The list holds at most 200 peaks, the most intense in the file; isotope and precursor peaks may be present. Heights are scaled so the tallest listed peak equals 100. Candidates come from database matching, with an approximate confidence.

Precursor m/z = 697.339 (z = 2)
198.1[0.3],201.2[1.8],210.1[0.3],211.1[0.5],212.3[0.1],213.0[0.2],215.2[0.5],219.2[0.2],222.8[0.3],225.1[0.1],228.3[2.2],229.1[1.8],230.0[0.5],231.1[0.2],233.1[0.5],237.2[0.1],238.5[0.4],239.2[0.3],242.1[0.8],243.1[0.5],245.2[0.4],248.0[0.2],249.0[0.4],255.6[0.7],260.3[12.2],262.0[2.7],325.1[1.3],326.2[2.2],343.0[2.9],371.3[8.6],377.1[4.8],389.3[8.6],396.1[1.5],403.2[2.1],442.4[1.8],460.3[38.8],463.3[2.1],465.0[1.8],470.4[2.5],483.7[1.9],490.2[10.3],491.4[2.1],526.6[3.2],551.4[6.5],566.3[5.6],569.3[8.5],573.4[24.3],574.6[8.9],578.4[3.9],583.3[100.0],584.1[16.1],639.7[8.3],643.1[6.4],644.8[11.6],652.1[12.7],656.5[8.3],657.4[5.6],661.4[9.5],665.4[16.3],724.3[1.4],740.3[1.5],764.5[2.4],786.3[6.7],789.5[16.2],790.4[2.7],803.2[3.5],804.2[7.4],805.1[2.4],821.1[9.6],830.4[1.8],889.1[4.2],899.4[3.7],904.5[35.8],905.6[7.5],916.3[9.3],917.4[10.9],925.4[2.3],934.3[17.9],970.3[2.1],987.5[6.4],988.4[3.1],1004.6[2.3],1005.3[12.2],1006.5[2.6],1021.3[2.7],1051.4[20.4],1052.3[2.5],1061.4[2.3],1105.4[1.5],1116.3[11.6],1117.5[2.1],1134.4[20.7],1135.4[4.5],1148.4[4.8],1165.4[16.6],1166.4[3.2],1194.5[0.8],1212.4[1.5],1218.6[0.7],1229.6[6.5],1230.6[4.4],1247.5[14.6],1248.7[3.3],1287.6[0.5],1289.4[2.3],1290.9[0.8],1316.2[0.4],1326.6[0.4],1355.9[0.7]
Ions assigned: 260.3 [y2 +IK], 389.3 [y3 +E], 460.3 [y4 +A], 573.4 [y5 +I], 789.5 [y7 +CI], 904.5 [y8 +D], 1051.4 [y9 +M[+15.9949]], 1165.4 [y10 +N], 583.3 [y10(2+)], 639.7 [y11(2+) +L], 343.0 [b3 +DLN], 490.2 [b4 +M[+15.9949]], 821.1 [b7 +DCI], 934.3 [b8 +I], 1005.3 [b9 +A], 1134.4 [b10 +E], 1247.5 [b11 +I], 371.3 [y3-H2O], 1148.4 [y10-NH3], 326.2 [b3-NH3], 803.2 [b7-H2O], 804.2 [b7-NH3], 916.3 [b8-H2O], 917.4 [b8-NH3], 987.5 [b9-H2O], 1116.3 [b10-H2O], 1229.6 [b11-H2O], 491.4 [b4 isotope], 574.6 [y5 isotope], 790.4 [y7 isotope], 805.1 [b7-NH3 isotope], 905.6 [y8 isotope], 1006.5 [b9 isotope], 1052.3 [y9 isotope], 1135.4 [b10 isotope], 1166.4 [y10 isotope]
Leading candidate: DLNM[+15.9949]DCIIAEIK, confident, 99%
Monoisotopic mass: 1392.6629 Da
Explained intensity: 70%
Backbone bonds with an ion: 10 of 11
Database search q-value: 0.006
Precursor neutral mass: 1392.663 Da
Stretches of unproven order: C6-I7

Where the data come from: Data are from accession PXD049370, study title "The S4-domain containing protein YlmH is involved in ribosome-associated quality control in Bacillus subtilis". The sample under study is from Bacillus subtilis subsp. subtilis str. 168. Sample details: strain: 168; material: cells; medium: LB; extract: anti-FLAG affinity pull-down, in-gel tryptic digest. Digestion protease: trypsin. Which instrument? Q Exactive Plus. Fragments were measured at unit resolution, so match them within 0.5 m/z.